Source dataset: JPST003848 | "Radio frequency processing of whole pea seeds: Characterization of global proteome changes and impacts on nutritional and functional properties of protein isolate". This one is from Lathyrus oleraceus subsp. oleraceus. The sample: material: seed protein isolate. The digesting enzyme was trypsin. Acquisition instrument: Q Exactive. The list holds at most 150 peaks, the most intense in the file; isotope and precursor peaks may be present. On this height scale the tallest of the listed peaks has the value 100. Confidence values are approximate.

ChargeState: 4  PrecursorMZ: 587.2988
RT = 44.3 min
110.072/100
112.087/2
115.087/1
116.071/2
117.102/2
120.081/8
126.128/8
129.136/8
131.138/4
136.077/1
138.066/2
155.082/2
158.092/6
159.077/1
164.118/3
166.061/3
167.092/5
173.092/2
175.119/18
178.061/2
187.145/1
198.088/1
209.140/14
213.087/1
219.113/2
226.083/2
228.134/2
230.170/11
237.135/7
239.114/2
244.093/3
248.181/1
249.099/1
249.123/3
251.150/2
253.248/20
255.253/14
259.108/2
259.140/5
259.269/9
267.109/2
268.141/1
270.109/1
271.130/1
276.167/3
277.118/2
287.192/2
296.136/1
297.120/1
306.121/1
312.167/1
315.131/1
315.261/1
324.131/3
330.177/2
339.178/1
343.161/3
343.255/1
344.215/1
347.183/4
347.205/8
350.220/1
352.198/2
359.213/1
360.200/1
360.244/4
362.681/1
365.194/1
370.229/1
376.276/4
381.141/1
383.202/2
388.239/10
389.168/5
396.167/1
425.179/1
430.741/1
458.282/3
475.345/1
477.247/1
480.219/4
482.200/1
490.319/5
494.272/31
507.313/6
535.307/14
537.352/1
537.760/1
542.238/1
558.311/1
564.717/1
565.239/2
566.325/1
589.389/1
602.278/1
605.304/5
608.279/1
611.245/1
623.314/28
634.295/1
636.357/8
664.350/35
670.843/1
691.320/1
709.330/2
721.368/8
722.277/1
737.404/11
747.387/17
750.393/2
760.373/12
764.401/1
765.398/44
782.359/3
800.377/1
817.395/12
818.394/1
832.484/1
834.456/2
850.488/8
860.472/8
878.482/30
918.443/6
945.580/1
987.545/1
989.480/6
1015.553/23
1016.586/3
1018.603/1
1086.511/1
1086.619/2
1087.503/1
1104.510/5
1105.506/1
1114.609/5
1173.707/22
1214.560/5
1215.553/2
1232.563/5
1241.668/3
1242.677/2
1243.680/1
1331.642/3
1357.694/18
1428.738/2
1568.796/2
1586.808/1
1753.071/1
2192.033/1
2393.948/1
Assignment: [TMT6plex]-GTFETIHVQDATGHEFATR, confident, 99%
PTMs: a TMT 6/10/11-plex tag on the N-terminus
Molecular formula: C100[13C]4H157N28[15N]O33
Theoretical neutral mass: 2345.1603 Da
Explained intensity: 75%
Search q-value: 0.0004
Neutral mass: 2345.166 Da
Labelled peaks: 175.119 y1+; 276.167 y2+; 347.205 y3+; 494.272 y4+; 623.314 y5+; 760.373 y6+; 817.395 y7+; 918.443 y8+; 989.480 y9+; 1104.510 y10+; 1232.563 y11+; 1331.642 y12+; 287.192 b1+; 388.239 b2+; 535.307 b3+; 664.350 b4+; 765.398 b5+; 878.482 b6+; 1114.609 b8+; 1357.694 b10+; 1428.738 b11+; 1586.808 b13+; 158.092 y1-NH3+; 259.140 y2-NH3+; 330.177 y3-NH3+; 477.247 y4-NH3+; 605.304 y5-H2O+; 1214.560 y11-H2O+; 608.279 y11-NH3++; 370.229 b2-H2O+; 747.387 b5-H2O+; 860.472 b6-H2O+; 670.843 b10-NH3++; 1568.796 b13-H2O+; 360.244 a2+; 507.313 a3+; 636.357 a4+; 737.404 a5+; 850.488 a6+; 1086.619 a8+; 155.082 int. AT-H2O; 159.077 int. TG; 173.092 int. AT; 209.140 int. HV-CO; 219.113 int. FA; 228.134 int. VQ; 237.135 int. HV; 239.114 int. HE-CO; 244.093 int. QD; 249.099 int. HE-H2O; 249.123 int. TF; 251.150 int. IH; 259.108 int. FE-H2O; 267.109 int. HE; 277.118 int. FE; 296.136 int. TGH; 306.121 int. GHE-H2O; 315.131 int. QDA; 324.131 int. GHE; 343.161 int. VQD; 350.220 int. IHV; 352.198 int. TIH; 365.194 int. HVQ; 425.179 int. TGHE; 480.219 int. HVQD; 110.072 H immonium; 112.087 R-NH3 immonium; 120.081 F immonium; 230.170 tag ion; 126.128 reporter; 129.136 reporter; 131.138 reporter; 818.394 y7+ M+1; 1105.506 y10+ M+1; 1215.553 y11-H2O+ M+1